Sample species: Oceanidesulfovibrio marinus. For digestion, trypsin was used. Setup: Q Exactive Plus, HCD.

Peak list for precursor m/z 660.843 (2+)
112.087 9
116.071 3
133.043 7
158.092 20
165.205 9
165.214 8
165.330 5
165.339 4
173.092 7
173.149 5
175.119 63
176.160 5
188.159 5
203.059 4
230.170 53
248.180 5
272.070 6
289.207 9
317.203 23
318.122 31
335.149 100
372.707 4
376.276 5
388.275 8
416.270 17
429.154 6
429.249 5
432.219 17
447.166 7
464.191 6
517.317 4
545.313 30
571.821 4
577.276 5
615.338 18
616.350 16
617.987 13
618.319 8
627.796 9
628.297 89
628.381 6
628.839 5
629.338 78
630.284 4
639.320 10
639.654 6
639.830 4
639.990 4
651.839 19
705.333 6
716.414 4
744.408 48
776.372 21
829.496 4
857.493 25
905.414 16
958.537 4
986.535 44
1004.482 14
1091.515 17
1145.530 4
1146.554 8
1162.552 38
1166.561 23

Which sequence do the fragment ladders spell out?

Precursor: m/z 660.843; charge: 2+; neutral mass: 1319.671 Da.

y ladder, read from the C-terminal end, beginning with water plus a proton (19.018):
y1 175.119: +156.101 = R
y2 335.149: +160.030 = C(+57.02)
y3 464.191: +129.042 = E
y4 577.276: +113.085 = L/I
y5 705.333: +128.057 = Q
y6 776.372: +71.039 = A
y7 905.414: +129.042 = E
y8 1004.482: +99.068 = V
Gap between the last y ion and the whole peptide (MH+): 316.20 = S with the terminal +229.16

Starting from a proton (1.007), the b series reads from the N-terminus:
b1 317.203: +316.196 = S with the terminal +229.16
b2 416.270: +99.067 = V
b3 545.313: +129.043 = E
b4 616.350: +71.037 = A
b5 744.408: +128.058 = Q
b6 857.493: +113.085 = L/I
b7 986.535: +129.042 = E
(MH+ - H2O) less the final b ion: 316.13 = perhaps C(+57.02) + R (order unknown)

The peptide assignment is [TMT6plex]-SVEAQIEC[Carbamidomethyl]R, for which the calculated mass is 1319.671 Da. The ladders do not distinguish L from I.

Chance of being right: 99%
Annotation:
- 112.09: imm. R-NH3
- 133.04: imm. C(cam)
- 158.09: y1-NH3
- 175.12: y1
- 230.17: intact tag
- 289.21: a1
- 317.20: b1
- 318.12: y2-NH3
- 335.15: y2
- 388.28: a2
- 416.27: b2
- 447.17: y3-NH3
- 464.19: y3
- 517.32: a3
- 545.31: b3
- 577.28: y4
- 616.35: b4
- 651.84: precursor-H2O²⁺
- 705.33: y5
- 716.41: a5
- 744.41: b5
- 776.37: y6
- 829.50: a6
- 857.49: b6
- 905.41: y7
- 958.54: a7
- 986.54: b7
- 1004.48: y8